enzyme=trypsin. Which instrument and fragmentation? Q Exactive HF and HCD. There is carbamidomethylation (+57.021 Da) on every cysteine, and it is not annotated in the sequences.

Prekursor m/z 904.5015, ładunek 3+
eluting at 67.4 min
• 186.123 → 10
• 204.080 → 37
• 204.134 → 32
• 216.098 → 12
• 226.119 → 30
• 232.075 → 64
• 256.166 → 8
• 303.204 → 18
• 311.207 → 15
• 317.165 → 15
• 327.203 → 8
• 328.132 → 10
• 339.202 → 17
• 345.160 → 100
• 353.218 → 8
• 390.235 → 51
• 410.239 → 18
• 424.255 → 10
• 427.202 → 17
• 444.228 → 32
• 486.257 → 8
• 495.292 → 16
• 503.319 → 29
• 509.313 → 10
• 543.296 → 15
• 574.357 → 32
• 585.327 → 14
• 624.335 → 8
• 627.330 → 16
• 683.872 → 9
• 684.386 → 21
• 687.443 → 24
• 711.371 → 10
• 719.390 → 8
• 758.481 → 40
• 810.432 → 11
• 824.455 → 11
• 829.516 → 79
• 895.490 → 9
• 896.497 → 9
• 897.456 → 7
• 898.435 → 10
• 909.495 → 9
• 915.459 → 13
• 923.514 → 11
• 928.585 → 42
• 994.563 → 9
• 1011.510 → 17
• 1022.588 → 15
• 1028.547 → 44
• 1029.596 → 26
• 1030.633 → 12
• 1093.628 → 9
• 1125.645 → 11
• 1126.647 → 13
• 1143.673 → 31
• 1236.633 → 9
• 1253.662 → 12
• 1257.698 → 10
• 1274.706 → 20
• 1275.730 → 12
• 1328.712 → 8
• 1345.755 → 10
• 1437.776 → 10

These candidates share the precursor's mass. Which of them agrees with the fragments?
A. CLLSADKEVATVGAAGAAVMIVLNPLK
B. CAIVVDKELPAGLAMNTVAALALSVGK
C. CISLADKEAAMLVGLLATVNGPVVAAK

Pick B, CAIVVDKELPAGLAMNTVAALALSVGK.

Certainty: 99%
Fragment ions:
- 186.123: y2-H2O+
- 204.080: a2+
- 204.134: y2+
- 216.098: int. NT
- 226.119: int. PAG
- 232.075: b2+
- 256.166: int. AAL
- 303.204: y3+
- 317.165: a3+
- 327.203: int. AALA
- 339.202: int. LPAG
- 345.160: b3+
- 390.235: y4+
- 410.239: int. PAGLA
- 444.228: b4+
- 486.257: int. DKEL
- 503.319: y5+
- 543.296: b5+
- 574.357: y6+
- 627.330: b12++
- 683.872: b13++
- 687.443: y7+
- 719.390: b14++
- 758.481: y8+
- 829.516: y9+
- 897.456: b8-H2O+
- 898.435: b8-NH3+
- 915.459: b8+
- 928.585: y10+
- 1011.510: b9-NH3+
- 1028.547: b9+
- 1126.647: y12-NH3+
- 1143.673: y12+
- 1236.633: b12-NH3+
- 1253.662: b12+
- 1257.698: y13-NH3+
- 1274.706: y13+
- 1328.712: y14-NH3+
- 1345.755: y14+
- 1437.776: b14+